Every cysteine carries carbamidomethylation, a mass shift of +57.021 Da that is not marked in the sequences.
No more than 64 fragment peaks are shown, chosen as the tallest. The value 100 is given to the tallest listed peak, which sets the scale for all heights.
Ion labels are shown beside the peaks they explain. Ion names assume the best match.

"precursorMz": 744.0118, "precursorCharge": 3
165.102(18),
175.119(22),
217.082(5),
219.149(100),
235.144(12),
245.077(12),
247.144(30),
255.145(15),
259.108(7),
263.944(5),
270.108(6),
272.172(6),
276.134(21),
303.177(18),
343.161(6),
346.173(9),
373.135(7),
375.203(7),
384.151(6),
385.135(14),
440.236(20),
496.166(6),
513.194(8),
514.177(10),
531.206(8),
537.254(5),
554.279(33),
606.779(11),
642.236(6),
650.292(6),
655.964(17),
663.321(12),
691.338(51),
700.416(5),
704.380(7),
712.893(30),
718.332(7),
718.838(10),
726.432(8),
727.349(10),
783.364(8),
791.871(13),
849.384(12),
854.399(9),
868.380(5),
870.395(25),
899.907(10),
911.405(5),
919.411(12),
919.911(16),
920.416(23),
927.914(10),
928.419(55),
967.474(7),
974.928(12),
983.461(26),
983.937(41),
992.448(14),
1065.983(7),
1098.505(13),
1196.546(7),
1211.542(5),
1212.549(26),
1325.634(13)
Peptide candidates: unassigned
Observed mass: 2229.014 Da

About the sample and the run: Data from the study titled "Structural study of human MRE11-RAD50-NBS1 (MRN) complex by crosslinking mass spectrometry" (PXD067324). This sample is of Homo sapiens origin. Crosslinking mass spectrometry of purified recombinant human MRE11-RAD50-NBS1 (MRN) complex bound to DNA in the presence of ATM, to support cryo-EM structural models of DNA end sensing. One crosslinked gel sample was injected twice with two stepped collision energy settings. Experimental condition: material: purified recombinant MRN complex with ATM and DNA; strain: Expi293F (expression host); treatment: BS3 crosslinking with 80 bp dsDNA, ATP and ATM; extract: in-gel trypsin digest. Proteolytic enzyme: trypsin. The instrument in this experiment was Orbitrap Exploris 480. Peaks come from MaxQuant's processed lists, in which most multiply charged fragments are given as 1+.